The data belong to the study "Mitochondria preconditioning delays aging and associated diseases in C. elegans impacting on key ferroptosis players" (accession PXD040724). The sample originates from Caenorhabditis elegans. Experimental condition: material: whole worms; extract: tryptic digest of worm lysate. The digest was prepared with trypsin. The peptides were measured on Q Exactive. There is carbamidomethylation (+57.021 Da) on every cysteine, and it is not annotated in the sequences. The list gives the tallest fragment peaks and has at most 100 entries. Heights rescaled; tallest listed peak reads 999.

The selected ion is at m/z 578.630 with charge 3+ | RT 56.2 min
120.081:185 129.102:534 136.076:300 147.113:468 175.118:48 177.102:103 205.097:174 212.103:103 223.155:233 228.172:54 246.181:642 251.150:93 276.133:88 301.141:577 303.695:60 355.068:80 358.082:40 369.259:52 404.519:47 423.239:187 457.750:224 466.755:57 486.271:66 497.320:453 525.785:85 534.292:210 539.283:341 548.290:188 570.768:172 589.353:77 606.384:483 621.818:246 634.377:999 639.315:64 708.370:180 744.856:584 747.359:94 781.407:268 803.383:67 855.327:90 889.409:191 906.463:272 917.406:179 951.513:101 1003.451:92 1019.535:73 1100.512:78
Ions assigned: y1+ +K 147.113, y2+ +V 246.181, y5+ +FMD 639.315, y7+ +SY 889.409, y8+ +N 1003.451, y9+ +P 1100.512, b3+ +RLV 369.259, b4+ +Q 497.320, b5+ +H 634.377, b7++ +PN 423.239, b8++ +S 466.755, b9++ +Y 548.290, b10++ +F 621.818, b12++ +MD 744.856, y1-H2O+ 129.102, y2-H2O+ 228.172, b8-H2O++ 457.750, b9-H2O++ 539.283, a5+ 606.384, internal PN 212.103, imm. F 120.081, imm. Y 136.076
Interpretation: RLVQHPNSYFMDVK [high, 99%]
Molecular formula: C78H120N22O21S | Calculated monoisotopic mass: 1732.8719 Da | Explained intensity: 65% | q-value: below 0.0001 | Observed mass: 1732.868 Da